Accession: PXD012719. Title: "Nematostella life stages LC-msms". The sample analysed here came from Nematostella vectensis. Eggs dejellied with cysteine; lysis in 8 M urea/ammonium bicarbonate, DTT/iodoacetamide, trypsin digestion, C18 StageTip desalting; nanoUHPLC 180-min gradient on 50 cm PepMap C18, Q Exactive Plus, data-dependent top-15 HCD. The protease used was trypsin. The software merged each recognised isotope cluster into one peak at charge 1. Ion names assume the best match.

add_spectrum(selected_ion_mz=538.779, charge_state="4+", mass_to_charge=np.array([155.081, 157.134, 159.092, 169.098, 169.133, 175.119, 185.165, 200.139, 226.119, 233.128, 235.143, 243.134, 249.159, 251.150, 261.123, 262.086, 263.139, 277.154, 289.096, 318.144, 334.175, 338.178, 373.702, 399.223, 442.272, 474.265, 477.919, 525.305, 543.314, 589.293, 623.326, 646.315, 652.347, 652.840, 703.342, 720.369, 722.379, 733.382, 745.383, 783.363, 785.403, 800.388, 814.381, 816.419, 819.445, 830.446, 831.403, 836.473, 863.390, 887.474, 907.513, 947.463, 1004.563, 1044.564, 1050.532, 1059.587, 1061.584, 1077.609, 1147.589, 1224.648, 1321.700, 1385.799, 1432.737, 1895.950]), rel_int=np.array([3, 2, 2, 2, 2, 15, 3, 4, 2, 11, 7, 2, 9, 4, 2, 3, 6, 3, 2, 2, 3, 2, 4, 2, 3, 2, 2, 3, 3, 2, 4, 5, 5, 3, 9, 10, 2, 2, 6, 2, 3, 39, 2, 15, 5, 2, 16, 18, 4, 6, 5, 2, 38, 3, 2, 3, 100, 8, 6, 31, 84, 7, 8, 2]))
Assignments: 175.119 (y1); 836.473 (y7); 907.513 (y8); 1004.563 (y9); 1061.584 (y10); 1224.648 (y11); 1321.700 (y12); 200.139 (b2); 543.314 (b5); 703.342 (b6); 831.403 (b7); 623.326 (y5-NH3); 819.445 (y7-NH3); 1044.564 (y10-NH3); 652.347 (y12-H2O++); 652.840 (y12-NH3++); 1432.737 (y13-NH3); 525.305 (b5-H2O); 814.381 (b7-NH3); 155.081 (GP internal); 169.098 (PA internal); 226.119 (QP internal); 233.128 (PY-CO internal); 243.134 (LE internal); 261.123 (PY internal); 262.086 (TC(cam) internal); 289.096 (C(cam)Q internal); 318.144 (PYG internal)
Assignment: AKLETC(cam)QPYGPAPVPRPDR
Probability correct: 0.99
Alternative assignments: none in contention
PTMs: carbamidomethylation on C6; Matched intensity: 67%; Cleavages seen: 10 of 18; Protein: Uncharacterized protein (NEMVEDRAFT_v1g246962, A7SRM2); Residues: 161-179; Species: Nematostella vectensis; Precursor neutral mass: 2151.087 Da; Residues whose order the peaks leave open: A1-K2, L3-T5, P13-D18